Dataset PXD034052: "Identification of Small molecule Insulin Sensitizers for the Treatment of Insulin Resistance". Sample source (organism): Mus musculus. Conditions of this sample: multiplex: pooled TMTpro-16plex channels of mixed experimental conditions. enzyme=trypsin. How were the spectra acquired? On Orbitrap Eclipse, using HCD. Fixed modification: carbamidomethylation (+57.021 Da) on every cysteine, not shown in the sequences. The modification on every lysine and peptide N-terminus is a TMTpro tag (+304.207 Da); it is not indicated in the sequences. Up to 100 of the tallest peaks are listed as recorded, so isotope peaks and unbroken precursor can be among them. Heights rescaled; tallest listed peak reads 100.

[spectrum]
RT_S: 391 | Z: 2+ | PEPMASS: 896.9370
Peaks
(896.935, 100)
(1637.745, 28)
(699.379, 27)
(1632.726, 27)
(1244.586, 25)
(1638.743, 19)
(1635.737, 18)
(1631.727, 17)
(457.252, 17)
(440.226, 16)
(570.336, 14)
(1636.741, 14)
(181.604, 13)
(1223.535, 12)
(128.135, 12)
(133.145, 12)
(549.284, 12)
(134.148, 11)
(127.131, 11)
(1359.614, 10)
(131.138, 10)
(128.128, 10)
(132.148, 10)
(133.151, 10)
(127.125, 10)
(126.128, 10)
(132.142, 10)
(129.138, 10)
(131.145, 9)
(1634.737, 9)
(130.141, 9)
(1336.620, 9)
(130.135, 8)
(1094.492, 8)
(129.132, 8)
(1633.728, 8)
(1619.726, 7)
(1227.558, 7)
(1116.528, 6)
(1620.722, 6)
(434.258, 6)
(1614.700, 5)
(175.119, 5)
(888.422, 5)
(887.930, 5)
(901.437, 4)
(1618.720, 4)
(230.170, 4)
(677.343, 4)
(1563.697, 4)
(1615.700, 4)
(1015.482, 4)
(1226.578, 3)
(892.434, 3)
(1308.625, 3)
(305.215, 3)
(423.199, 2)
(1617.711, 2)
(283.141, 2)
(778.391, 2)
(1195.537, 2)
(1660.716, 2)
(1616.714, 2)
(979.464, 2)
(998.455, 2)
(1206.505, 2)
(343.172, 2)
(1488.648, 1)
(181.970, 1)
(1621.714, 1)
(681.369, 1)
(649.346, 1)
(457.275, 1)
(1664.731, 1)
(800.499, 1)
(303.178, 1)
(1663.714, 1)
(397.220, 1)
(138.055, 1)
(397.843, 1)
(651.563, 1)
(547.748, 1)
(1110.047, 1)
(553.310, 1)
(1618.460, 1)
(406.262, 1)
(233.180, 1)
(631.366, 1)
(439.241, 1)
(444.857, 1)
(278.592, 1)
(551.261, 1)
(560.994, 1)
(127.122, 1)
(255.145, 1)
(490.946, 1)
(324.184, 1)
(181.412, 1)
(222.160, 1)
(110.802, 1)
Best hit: EDQTNSDELPGQR (99%)
Elemental formula: C66[13C]7H118N20[15N]2O30 | Mass error: +1.9 ppm | Share of listed intensity explained: 68% | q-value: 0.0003 | Organism: Mus musculus | Neutral mass: 1791.859 Da
Assigned peaks: 896.935 -> precursor^2 | 699.379 -> y6 | 1244.586 -> y11 | 457.252 -> y4 | 440.226 -> y4-17 | 570.336 -> y5 | 1223.535 -> b8 | 128.135 -> tag reporter | 133.145 -> tag reporter | 549.284 -> b2 | 134.148 -> tag reporter | 127.131 -> tag reporter | 1359.614 -> y12 | 131.138 -> tag reporter | 128.128 -> tag reporter | 132.148 -> tag reporter | 133.151 -> tag reporter | 127.125 -> tag reporter | 126.128 -> tag reporter | 132.142 -> tag reporter | 129.138 -> tag reporter | 131.145 -> tag reporter | 130.141 -> tag reporter | 1336.620 -> b9 | 130.135 -> tag reporter | 1094.492 -> b7 | 129.132 -> tag reporter | 1227.558 -> y11-17 | 1116.528 -> y10 | 434.258 -> b1 | 175.119 -> y1 | 887.930 -> precursor-18^2 | 901.437 -> y8 | 677.343 -> b3 | 1015.482 -> y9 | 1226.578 -> y11-18 | 892.434 -> b5 | 1308.625 -> a9 | 305.215 -> cleaved tag | 283.141 -> int PGQ | 778.391 -> b4 | 1195.537 -> a8 | 979.464 -> b6 | 998.455 -> y9-17 | 1206.505 -> b8-17 | 343.172 -> y3-17 | 681.369 -> y6-18 | 649.346 -> a3 | 303.178 -> y2 | 553.310 -> y5-17 | 406.262 -> a1 | 439.241 -> y4-18 | 127.122 -> tag reporter